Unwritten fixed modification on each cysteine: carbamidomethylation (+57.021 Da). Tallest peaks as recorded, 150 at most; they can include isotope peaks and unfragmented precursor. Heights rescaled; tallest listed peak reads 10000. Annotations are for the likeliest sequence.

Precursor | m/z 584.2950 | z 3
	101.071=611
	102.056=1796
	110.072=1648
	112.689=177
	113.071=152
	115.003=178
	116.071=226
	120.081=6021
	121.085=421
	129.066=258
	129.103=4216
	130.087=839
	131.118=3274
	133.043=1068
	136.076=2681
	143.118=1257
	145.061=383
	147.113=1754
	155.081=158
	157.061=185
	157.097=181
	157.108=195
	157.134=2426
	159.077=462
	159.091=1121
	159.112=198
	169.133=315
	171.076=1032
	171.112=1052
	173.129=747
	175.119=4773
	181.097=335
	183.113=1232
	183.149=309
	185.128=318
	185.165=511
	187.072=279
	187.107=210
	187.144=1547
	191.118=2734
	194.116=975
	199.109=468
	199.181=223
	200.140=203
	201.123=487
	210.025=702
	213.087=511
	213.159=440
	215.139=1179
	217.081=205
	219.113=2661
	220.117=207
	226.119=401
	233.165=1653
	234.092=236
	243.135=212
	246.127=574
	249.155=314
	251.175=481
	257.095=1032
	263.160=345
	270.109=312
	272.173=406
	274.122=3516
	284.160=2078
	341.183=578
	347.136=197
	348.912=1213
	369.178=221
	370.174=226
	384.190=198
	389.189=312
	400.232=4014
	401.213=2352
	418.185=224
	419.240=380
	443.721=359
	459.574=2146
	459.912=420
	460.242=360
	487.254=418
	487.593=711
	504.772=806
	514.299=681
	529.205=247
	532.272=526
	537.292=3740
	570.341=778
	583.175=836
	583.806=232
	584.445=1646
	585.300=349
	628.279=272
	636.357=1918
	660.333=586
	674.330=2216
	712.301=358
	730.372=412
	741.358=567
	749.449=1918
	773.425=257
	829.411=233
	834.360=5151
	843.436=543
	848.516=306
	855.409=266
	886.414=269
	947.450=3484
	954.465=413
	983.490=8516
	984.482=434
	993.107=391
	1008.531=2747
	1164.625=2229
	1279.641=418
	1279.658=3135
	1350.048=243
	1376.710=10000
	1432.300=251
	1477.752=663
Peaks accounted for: 1376.710 [y12], 175.119 [y1], 400.232 [y3], 537.292 [y4], 274.122 [b2], 1279.658 [y11], 1008.531 [y8], 1164.625 [y10], 459.574 [y12+++], 636.357 [y5], 749.449 [y6], 110.072 [Imm-H], 133.043 [Imm-C(cam)], 504.772 [y8++], 1477.752 [y13], 101.071 [Imm-Q], 246.127 [a2], 459.912 [y12+++ isotope], 730.372 [y13-H2O++], 460.242 [y12+++ 2nd isotope], 270.109 [int(PN(+0.98)G)], 848.516 [y7], 628.279 [int(PN(+0.98)GVCV)], 529.205 [int(PN(+0.98)GVC)], 369.178 [int(PN(+0.98)GV)], 157.108 [y1-H2O]
Proposed peptide: LCTPN(+0.98)GVCVLVHPQR
Estimated confidence: firm, 99%
Mods: deamidation on N5
Chemical formula: C74H123N23O22S2
Theoretical neutral mass: 1749.8654 Da
Intensity explained: 35%
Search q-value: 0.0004
Protein match: Fatty acyl CoA synthetase, putative (Tb10.70.4200, Q38BS1)
Protein positions: 586-600
Protein's organism: Trypanosoma brucei
Measured neutral mass: 1749.863 Da
Residues the ladder does not order: L1-C2, G6-V7, P13-Q14

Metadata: Source species: Trypanosoma brucei. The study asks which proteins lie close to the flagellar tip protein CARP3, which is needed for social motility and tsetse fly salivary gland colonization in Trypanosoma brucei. Sample conditions: material: cells; time: bloodstream form. Protease: trypsin. The peptides were measured on Q Exactive. The peak lists were processed by MaxQuant, which moves fragments of known charge to their 1+ m/z.